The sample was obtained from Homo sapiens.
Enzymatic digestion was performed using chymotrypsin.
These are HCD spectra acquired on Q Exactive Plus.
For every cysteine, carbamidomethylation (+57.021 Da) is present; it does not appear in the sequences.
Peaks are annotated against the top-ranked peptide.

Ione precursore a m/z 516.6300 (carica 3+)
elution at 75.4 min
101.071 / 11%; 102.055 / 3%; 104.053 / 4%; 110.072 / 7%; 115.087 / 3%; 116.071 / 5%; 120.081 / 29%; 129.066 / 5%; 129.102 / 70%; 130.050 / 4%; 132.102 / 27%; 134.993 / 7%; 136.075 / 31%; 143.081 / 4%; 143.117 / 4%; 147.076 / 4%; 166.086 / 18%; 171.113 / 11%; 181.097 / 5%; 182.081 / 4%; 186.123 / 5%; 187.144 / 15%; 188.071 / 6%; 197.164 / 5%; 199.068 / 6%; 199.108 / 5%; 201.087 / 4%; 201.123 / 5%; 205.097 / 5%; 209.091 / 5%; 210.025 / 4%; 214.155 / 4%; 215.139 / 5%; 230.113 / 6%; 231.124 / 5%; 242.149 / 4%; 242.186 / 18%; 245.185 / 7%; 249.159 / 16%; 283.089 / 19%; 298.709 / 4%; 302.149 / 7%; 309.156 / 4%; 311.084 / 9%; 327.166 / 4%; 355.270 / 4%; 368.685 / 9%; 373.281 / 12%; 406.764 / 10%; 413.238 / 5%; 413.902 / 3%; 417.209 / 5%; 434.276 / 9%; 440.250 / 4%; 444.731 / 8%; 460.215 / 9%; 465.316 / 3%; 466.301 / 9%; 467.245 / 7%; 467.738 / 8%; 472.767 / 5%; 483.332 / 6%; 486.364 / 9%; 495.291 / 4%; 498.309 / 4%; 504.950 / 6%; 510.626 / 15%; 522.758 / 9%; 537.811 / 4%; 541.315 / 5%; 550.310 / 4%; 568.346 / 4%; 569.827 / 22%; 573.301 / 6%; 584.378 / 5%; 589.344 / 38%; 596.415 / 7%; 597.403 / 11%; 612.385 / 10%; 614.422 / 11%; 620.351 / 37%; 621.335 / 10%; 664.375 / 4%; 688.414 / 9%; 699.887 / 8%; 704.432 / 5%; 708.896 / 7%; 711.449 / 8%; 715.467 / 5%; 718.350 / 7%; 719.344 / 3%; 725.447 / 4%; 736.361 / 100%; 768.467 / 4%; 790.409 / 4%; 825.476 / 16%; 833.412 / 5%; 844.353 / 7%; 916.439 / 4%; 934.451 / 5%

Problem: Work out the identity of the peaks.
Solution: 132.102 (y1), 245.185 (y2), 373.281 (y3), 187.144 (y3²⁺), 486.364 (y4), 614.422 (y5), 715.467 (y6), 406.764 (y7²⁺), 621.335 (b5), 736.361 (b6), 368.685 (b6²⁺), 833.412 (b7), 417.209 (b7²⁺), 934.451 (b8), 467.738 (b8²⁺), 708.896 (b12²⁺), 355.270 (y3-H2O), 718.350 (b6-H2O), 522.758 (b9-H2O²⁺), 699.887 (b12-H2O²⁺), 249.159 (a2), 510.626 (precursor-H2O³⁺), 309.156 (internal PTQ-H2O), 327.166 (internal PTQ), 440.250 (internal PTQI), 460.215 (internal RSTD), 568.346 (internal PTQIK), 101.071 (imm(Q)), 136.075 (imm(Y))

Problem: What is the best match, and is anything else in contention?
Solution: YIRSTDPTQIKIL - secure

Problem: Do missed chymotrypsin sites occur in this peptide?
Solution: 1 found, after Y1.

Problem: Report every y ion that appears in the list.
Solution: y1, y2, y3, y4, y5, y6 and y7.